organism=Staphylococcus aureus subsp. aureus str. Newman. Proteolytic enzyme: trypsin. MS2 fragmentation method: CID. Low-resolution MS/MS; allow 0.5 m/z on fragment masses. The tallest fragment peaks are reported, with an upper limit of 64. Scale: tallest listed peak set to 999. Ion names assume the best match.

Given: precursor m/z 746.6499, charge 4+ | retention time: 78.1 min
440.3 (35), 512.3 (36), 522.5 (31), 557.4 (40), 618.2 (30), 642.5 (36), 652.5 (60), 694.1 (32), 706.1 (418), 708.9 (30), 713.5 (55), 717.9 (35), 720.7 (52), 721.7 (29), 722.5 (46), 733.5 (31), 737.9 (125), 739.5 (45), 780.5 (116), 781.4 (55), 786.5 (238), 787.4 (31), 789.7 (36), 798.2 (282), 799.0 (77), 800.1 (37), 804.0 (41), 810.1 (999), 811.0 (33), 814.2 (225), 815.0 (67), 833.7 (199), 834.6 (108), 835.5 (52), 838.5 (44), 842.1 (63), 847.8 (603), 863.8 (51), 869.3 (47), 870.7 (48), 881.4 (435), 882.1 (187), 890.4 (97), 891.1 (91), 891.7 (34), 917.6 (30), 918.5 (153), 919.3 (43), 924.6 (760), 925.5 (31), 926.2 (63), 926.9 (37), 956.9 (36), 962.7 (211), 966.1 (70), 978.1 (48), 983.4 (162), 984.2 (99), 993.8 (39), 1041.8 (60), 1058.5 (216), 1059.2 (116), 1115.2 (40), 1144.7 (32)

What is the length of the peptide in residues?
The peptide has 27 residues.

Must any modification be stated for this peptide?
No.

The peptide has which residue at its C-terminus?
Lysine (K).

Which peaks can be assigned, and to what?
652.5: y6
838.5: y8
1058.5: y19 2+
706.1: y19 3+
786.5: y21 3+
881.4: y24 3+
924.6: y25 3+
557.4: b5
869.3: b8
810.1: b14 2+
847.8: y23 3+ or b23 3+

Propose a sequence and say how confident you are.
- VNETLAQIPEEEHKDTVLVVSAHSLPK	good

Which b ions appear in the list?
b5, b8 and b14.

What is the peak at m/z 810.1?
The signal at m/z 810.1 corresponds to b14 2+, namely the first 14 residues (VNETLAQIPEEEHK), charge 2+.

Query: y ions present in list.
y6, y8, y19, y21, y24 and y25.

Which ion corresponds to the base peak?
The identity of the m/z 810.1 peak is b14 2+: the first 14 residues (VNETLAQIPEEEHK), charge 2+.